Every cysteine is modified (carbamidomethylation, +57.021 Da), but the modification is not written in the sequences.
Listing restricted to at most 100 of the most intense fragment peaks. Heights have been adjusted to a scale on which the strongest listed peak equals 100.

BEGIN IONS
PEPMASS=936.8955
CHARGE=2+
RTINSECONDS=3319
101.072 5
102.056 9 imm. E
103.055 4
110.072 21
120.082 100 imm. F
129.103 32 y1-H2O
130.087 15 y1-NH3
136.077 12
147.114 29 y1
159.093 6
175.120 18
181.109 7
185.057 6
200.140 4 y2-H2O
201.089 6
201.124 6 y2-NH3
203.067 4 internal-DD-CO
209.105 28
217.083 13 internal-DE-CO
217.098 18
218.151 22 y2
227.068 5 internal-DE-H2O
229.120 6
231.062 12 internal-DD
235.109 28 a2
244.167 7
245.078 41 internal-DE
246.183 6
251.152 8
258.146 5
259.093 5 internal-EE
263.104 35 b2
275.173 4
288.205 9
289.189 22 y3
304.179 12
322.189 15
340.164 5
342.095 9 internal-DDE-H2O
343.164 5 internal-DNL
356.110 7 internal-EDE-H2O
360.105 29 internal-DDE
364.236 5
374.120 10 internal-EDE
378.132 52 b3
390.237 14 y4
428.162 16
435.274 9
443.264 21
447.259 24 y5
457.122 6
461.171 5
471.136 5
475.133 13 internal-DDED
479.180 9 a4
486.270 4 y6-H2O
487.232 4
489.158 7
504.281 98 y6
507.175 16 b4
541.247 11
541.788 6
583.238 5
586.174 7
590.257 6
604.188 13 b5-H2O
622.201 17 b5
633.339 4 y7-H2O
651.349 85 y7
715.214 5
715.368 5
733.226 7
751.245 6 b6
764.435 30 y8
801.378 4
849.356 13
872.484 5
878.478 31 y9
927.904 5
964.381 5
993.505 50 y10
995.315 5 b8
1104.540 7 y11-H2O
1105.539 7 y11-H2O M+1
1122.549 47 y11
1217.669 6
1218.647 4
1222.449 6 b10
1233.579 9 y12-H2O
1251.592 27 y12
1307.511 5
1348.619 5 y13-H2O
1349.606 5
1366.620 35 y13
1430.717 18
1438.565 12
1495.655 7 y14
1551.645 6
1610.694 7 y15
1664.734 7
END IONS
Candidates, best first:
#1 FDDEDEEDNLFGGTAAK [high]
Modified residues: none; Error: +3.6 ppm; Bond coverage: 15 of 16; Neutral mass: 1871.776 Da

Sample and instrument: The origin of the sample is Homo sapiens. The experiment used HCD for fragmentation.